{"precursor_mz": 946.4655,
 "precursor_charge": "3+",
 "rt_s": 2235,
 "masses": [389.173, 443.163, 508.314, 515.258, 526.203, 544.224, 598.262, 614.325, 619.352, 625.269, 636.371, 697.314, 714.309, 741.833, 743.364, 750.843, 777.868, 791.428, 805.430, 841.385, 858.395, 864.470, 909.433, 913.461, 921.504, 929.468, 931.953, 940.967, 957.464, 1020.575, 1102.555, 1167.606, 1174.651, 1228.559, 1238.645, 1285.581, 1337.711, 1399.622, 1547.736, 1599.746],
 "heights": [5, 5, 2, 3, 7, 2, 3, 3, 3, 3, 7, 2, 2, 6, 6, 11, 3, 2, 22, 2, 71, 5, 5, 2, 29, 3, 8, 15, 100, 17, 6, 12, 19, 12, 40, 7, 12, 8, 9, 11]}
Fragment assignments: {"y4": 508.314, "b4": 515.258, "b5": 614.325, "y5-NH3": 619.352, "y5": 636.371, "b13-H2O 2+": 741.833, "b6": 743.364, "b13 2+": 750.843, "b7": 858.395, "y8": 921.504, "a8": 929.468, "y17-H2O 2+": 931.953, "y17 2+": 940.967, "b8": 957.464, "y9": 1020.575, "y10": 1167.606, "y11-CH4SO": 1174.651, "b10": 1228.559, "y11": 1238.645, "b11": 1285.581, "y12": 1337.711, "b12": 1399.622, "b14": 1599.746}
Rank 1: RQETVEDVPC[Propionamide]GNTVAM[Oxidation]VGLDQFITK, probability 75%

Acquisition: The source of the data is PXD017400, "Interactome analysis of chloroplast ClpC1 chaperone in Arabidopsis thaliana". In terms of species, the sample is from Arabidopsis thaliana. Sample details: material: rosette leaf, StrepTactin affinity eluate. The protease here was trypsin. Acquisition was done on Q Exactive.